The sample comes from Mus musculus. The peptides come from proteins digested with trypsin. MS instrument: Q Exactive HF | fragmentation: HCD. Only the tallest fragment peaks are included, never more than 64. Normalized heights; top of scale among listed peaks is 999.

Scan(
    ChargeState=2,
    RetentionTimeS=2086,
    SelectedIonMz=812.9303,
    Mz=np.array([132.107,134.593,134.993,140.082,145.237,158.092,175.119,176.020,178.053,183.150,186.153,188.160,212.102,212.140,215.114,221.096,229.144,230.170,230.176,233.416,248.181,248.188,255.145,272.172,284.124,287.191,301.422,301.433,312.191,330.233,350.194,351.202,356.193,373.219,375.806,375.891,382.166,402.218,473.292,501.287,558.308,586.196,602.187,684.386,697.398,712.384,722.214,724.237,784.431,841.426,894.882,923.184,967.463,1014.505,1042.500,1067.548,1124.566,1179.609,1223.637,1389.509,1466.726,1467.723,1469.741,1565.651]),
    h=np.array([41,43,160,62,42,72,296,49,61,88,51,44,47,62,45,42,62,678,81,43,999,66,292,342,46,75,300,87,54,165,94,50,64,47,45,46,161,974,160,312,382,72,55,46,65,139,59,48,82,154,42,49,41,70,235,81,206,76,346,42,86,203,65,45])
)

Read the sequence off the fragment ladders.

A precursor at m/z 812.9303 with charge 2+ means a neutral mass of 1623.846 Da.

From a start of water plus a proton (19.018), the y ions read from the C-terminal end:
y1 175.119: +156.101 = R
y2 272.172: +97.053 = P
y3 373.219: +101.047 = T
y? 697.398: +324.179 = an unassigned stretch
y? 784.431: +87.033 = S
y? 1067.548: +283.117 = tentatively P + W, order unknown
y? 1124.566: +57.018 = G
y? 1223.637: +99.071 = V
What is left from the last y ion to MH+: 401.22 = tentatively D + G, after taking off the terminal +229.16, order unknown

b series, N-terminal end first, starting from the mass of a proton (1.007):
b1 287.191: +286.184 = G with the terminal +229.16
b2 402.218: +115.027 = D
b3 501.287: +99.069 = V
b4 558.308: +57.021 = G
b6 712.384: +154.076 = tentatively G + P, order unknown
b7 841.426: +129.042 = E
b? 1042.500: +201.074 = tentatively N + S, order unknown

Joining the ladders at b 1042.500 and y 697.398: 114.04 = a mass that would fit N, or G + G
Joining the ladders at b 1042.500 and y 373.219: 210.14 = tentatively L/I + P, order unknown

From these steps alone: (+229.16)-GDVG[154.076 Da]ES[114.04 Da][210.14 Da]TPR.

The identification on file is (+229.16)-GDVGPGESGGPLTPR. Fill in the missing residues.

154.076 = PG (calculated 154.074)
114.04 = GG (calculated 114.043)
210.14 = PL (calculated 210.137)
Total: 1623.842 Da calculated, 1623.846 Da from the precursor.

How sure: 0.99
Peak identities: y1+ 175.119, y2+ 272.172, y3+ 373.219, y7+ 697.398, y8+ 784.431, y11+ 1067.548, y12+ 1124.566, y13+ 1223.637, b1+ 287.191, b2+ 402.218, b3+ 501.287, b4+ 558.308, b6+ 712.384, b7+ 841.426, b10+ 1042.500, y1-NH3+ 158.092, y2-NH3+ 255.145, y3-NH3+ 356.193, b9-H2O+ 967.463, a3+ 473.292, a6+ 684.386, a10+ 1014.505, int(GPG) 212.102, int(PGE) 284.124, int(PLT) 312.191, intact tag 230.170